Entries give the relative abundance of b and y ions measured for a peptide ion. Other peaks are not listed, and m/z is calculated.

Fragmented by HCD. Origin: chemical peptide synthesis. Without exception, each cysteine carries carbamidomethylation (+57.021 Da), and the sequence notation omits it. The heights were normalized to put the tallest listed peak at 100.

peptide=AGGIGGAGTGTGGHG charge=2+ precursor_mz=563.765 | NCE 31
129.07[3](b2)  186.09[16](b3)  213.10[6](y2)  270.12[3](y3)  299.17[14](b4)  327.14[8](y4)  356.19[6](b5)  357.66[1](y9 2+)
386.17[1](y10 2+)  413.21[3](b6)  414.68[3](y11 2+)  428.19[4](y5)  471.23[6](y12 2+)  484.25[4](b7)  485.21[13](y6)  499.74[3](y13 2+)
526.25[1](b14 2+)  528.25[2](y14 2+)  586.26[8](y7)  642.32[1](b9)  643.28[34](y8)  714.32[13](y9)  771.34[28](y10)  828.36[100](y11)
941.44[1](y12)  998.47[1](y13)  1055.49[1](y14)

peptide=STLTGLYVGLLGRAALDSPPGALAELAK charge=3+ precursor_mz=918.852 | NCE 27
147.11[14](y1)  189.09[12](b2)  218.15[6](y2)  302.17[10](b3)  403.22[18](b4)  460.24[6](b5)  483.78[69](y10 2+)  527.30[10](y11 2+)
531.31[5](y5)  573.32[20](b6)  701.91[7](b14 2+)  736.39[20](b7)  790.44[13](y16 2+)  818.95[44](y17 2+)  835.46[13](b8)  851.48[10](b17 2+)
869.51[33](y9)  875.50[26](y18 2+)  892.48[16](b9)  932.04[15](y19 2+)  943.52[11](b19 2+)  960.55[100](y20 2+)  966.56[64](y10)  992.05[18](b20 2+)
1005.56[11](b10)  1010.08[69](y21 2+)  1053.59[39](y11)  1091.62[86](y22 2+)  1112.62[16](b23 2+)  1148.14[19](b24 2+)  1148.16[19](y23 2+)  1168.62[32](y12)
1176.67[60](y24 2+)  1227.19[36](y25 2+)  1281.70[13](y13)  1283.73[12](y26 2+)  1788.99[8](b18)

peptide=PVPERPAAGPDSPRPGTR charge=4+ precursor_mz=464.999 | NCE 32
175.12[2](y1)  197.13[5](b2)  215.62[1](y4 2+)  342.20[1](y6 2+)  385.72[20](y7 2+)  426.89[1](y13 3+)  430.24[2](y4)  443.23[1](y8 2+)
478.92[3](y14 3+)  491.76[1](y9 2+)  520.27[1](y10 2+)  521.94[2](y15 3+)  544.28[1](b11 2+)  554.29[100](y16 3+)  555.79[1](y11 2+)  587.31[7](y17 3+)
591.30[1](y12 2+)  639.83[8](y13 2+)  770.43[1](y7)

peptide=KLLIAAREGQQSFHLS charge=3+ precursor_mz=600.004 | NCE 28
106.05[1](y1)  110.07[28](Imm-H)  219.13[7](y2)  242.19[14](b2)  355.27[10](b3)  356.19[12](y3)  468.35[6](b4)  503.26[3](y4)
539.39[2](b5)  540.83[2](b10 2+)  590.29[3](y5)  604.86[2](b11 2+)  630.31[10](y11 2+)  648.38[8](b12 2+)  665.83[33](y12 2+)  718.35[1](y6)
721.91[21](b13 2+)  722.37[50](y13 2+)  778.91[100](y14 2+)  790.44[30](b14 2+)  835.45[52](y15 2+)  903.43[1](y8)

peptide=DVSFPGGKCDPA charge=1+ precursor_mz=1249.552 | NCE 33
187.11[18](y2)  215.10[12](b2)  302.13[17](y3)  449.20[1](b4)  462.17[2](y4)  590.26[14](y5)  603.28[1](b6)  647.28[12](y6)
660.30[2](b7)  704.30[6](y7)  788.39[1](b8)  801.36[100](y8)  948.42[23](y9)  1035.46[5](y10)  1063.45[30](b10)  1134.52[2](y11)
1160.50[1](b11)

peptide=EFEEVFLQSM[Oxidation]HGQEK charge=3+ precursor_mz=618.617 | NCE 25
147.11[2](y1)  276.16[1](y2)  277.12[5](b2)  373.17[1](y6 2+)  404.21[1](y3)  406.16[1](b3)  416.68[6](y7 2+)  461.24[3](y4)
480.71[11](y8 2+)  535.20[1](b4)  537.26[31](y9 2+)  598.29[2](y5)  610.79[100](y10 2+)  660.32[53](y11 2+)  724.85[45](y12 2+)  745.33[2](y6)
789.37[41](y13 2+)  832.36[7](y7)  862.90[3](y14 2+)  960.42[5](y8)  1073.50[3](y9)  1220.57[1](y10)

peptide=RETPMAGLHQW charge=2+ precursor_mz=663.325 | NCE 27
205.10[14](y1)  286.15[2](b2)  333.16[17](y2)  387.20[2](b3)  470.21[16](y3)  497.25[43](b9 2+)  561.28[100](b10 2+)  583.30[2](y4)
615.29[5](b5)  640.32[8](y5)  686.33[7](b6)  711.36[4](y6)  743.35[7](b7)  856.43[38](b8)  993.49[43](b9)

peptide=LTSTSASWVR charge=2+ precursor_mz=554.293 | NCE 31
175.12[9](y1)  215.14[28](b2)  274.19[3](y2)  302.17[1](b3)  403.22[1](b4)  403.71[1](y7 2+)  460.27[6](y3)  497.75[2](y9 2+)
547.30[17](y4)  618.34[22](y5)  705.37[65](y6)  806.42[33](y7)  893.45[100](y8)  994.50[26](y9)

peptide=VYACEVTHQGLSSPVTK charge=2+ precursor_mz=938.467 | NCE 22
248.16[58](y2)  263.14[20](b2)  444.28[81](y4)  531.31[51](y5)  618.35[51](y6)  722.32[30](b6)  731.43[20](y7)  771.88[59](y14 2+)
788.45[66](y8)  807.40[100](y15 2+)  814.89[26](b15 2+)  865.41[25](b16 2+)  888.93[43](y16 2+)  916.51[67](y9)  960.42[47](b8)  1053.57[62](y10)
1088.48[57](b9)  1154.62[84](y11)  1253.68[27](y12)  1258.59[39](b11)  1345.62[30](b12)  1432.65[43](b13)  1628.77[27](b15)

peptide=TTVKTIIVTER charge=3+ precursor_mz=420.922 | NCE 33
175.12[26](y1)  203.10[14](b2)  252.64[1](y4 2+)  302.17[1](b3)  304.16[10](y2)  405.21[81](y3)  430.27[6](b4)  480.30[6](y8 2+)
504.28[100](y4)  531.31[15](b5)  617.36[24](y5)  644.40[19](b6)  730.45[8](y6)  757.48[7](b7)  831.49[19](y7)  959.59[3](y8)

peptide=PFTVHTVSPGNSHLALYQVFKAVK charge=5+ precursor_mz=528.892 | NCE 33
147.11[71](y1)  159.11[8](y3 2+)  223.16[8](y4 2+)  245.13[33](b2)  246.18[21](y2)  291.66[39](b5 2+)  296.69[20](y5 2+)  317.22[44](y3)
342.18[46](b6 2+)  346.18[21](b3)  346.23[10](y6 2+)  391.71[13](b7 2+)  435.23[16](b8 2+)  445.24[23](b4)  445.31[31](y4)  454.56[17](b13 3+)
491.79[20](y8 2+)  512.27[9](b10 2+)  515.93[53](b15 3+)  553.63[33](b16 3+)  582.30[20](b5)  583.85[14](y10 2+)  591.33[52](y16 3+)  592.38[100](y5)
612.80[11](b12 2+)  620.34[30](y17 3+)  640.39[17](y11 2+)  691.45[74](y6)  737.88[14](b14 2+)  773.39[41](b15 2+)  775.41[12](b21 3+)  782.42[19](b7)
819.51[29](y7)  829.94[42](b16 2+)  837.97[13](y15 2+)  886.50[25](y16 2+)  982.57[19](y8)

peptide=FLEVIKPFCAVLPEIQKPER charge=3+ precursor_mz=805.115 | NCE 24
175.12[3](y1)  261.16[15](b2)  385.73[3](y6 2+)  390.20[16](b3)  401.21[8](y3)  489.27[17](b4)  498.78[65](y8 2+)  529.31[5](y4)
555.32[21](y9 2+)  567.80[3](b9 2+)  602.35[22](b5)  603.32[20](b10 2+)  604.85[2](y10 2+)  640.37[1](y11 2+)  652.86[18](b11 2+)  657.37[7](y5)
709.40[4](b12 2+)  720.39[1](y12 2+)  730.45[2](b6)  770.45[6](y6)  793.92[1](y13 2+)  822.45[1](b14 2+)  842.45[27](y14 2+)  899.49[4](y7)
906.50[16](y15 2+)  963.04[13](y16 2+)  974.57[1](b8)  996.55[100](y8)  1012.57[8](y17 2+)  1077.09[16](y18 2+)  1109.63[13](y9)  1120.11[1](b19 2+)
1133.64[1](y19 2+)  1134.60[2](b9)  1205.64[13](b10)  1208.70[3](y10)  1304.71[16](b11)  1417.79[15](b12)

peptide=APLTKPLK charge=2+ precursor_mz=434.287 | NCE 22
147.11[10](y1)  169.10[23](b2)  282.18[6](b3)  350.24[16](y6 2+)  357.25[7](y3)  383.23[3](b4)  398.77[100](y7 2+)  485.34[4](y4)
511.32[2](b5)  586.39[22](y5)  608.38[2](b6)  699.48[38](y6)  721.46[5](b7)  796.53[4](y7)

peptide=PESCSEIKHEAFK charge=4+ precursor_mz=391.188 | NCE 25
147.11[44](y1)  227.10[40](b2)  291.50[41](y7 3+)  294.18[27](y2)  314.13[18](b3)  316.16[16](y5 2+)  356.83[30](b9 3+)  363.53[9](y9 3+)
365.22[31](y3)  380.21[48](y6 2+)  399.85[17](b10 3+)  416.87[12](y10 3+)  423.52[13](b11 3+)  436.75[100](y7 2+)  445.88[52](y11 3+)  472.55[8](b12 3+)
474.17[34](b4)  488.90[4](y12 3+)  494.26[34](y4)  501.27[44](y8 2+)  534.74[19](b9 2+)  544.79[75](y9 2+)  561.20[17](b5)  599.26[9](b10 2+)
624.81[20](y10 2+)  631.32[48](y5)  634.78[16](b11 2+)  668.32[14](y11 2+)  690.24[15](b6)  759.41[13](y6)  872.50[5](y7)